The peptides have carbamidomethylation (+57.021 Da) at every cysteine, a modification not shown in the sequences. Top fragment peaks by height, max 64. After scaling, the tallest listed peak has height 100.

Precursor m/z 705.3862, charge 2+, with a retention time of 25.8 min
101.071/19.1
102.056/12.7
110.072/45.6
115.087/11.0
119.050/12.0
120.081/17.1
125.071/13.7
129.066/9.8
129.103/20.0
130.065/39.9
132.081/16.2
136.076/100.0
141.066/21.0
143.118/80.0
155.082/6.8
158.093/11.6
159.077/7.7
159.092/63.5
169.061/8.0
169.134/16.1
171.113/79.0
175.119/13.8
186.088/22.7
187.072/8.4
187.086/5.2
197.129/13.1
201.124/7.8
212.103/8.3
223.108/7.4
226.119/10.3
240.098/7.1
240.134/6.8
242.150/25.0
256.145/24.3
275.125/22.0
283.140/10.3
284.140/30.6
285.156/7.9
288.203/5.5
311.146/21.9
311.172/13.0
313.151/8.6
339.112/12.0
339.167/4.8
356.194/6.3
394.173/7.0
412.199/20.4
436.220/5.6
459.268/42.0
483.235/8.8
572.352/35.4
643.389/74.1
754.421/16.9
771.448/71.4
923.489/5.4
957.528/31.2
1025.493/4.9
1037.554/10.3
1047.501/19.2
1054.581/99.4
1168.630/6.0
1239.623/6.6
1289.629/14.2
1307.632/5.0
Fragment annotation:
175.12  y1+ +R
288.20  y2+ +L
459.27  y4+ +GN
572.35  y5+ +L
643.39  y6+ +A
771.45  y7+ +Q
957.53  y8+ +W
1054.58  y9+ +P
1168.63  y10+ +N
171.11  b2+ +AV
242.15  b3+ +A
356.19  b4+ +N
158.09  y1-NH3+
754.42  y7-NH3+
1037.55  y9-NH3+
339.17  b4-NH3+
436.22  b5-NH3+
143.12  a2+
186.09  internal AN
212.10  internal NP
256.15  internal PW-CO
283.14  internal ANP
284.14  internal PW
285.16  internal VAN
412.20  internal PWQ
483.24  internal PWQA
101.07  Q immonium
159.09  W immonium
What it could be:
* AVANPWQALGNLR (prob. 99%)
Elemental formula: C63H100N20O17; Monoisotopic mass: 1408.7575 Da; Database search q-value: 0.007; Protein match: Chitin-binding protein CbpD (cbpD, Q9I589); Stretches of unproven order: A1-V2, G10-N11

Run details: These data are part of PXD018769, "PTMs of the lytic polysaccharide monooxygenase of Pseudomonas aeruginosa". Organism(s): Pseudomonas aeruginosa. CbpD digested in solution with trypsin or chymotrypsin; peptides desalted on C18 ZipTips in 0.1% TFA; nano HPLC coupled to Q Exactive orbitrap. The sample: material: purified CbpD protein. enzyme=trypsin. Which instrument? Q Exactive.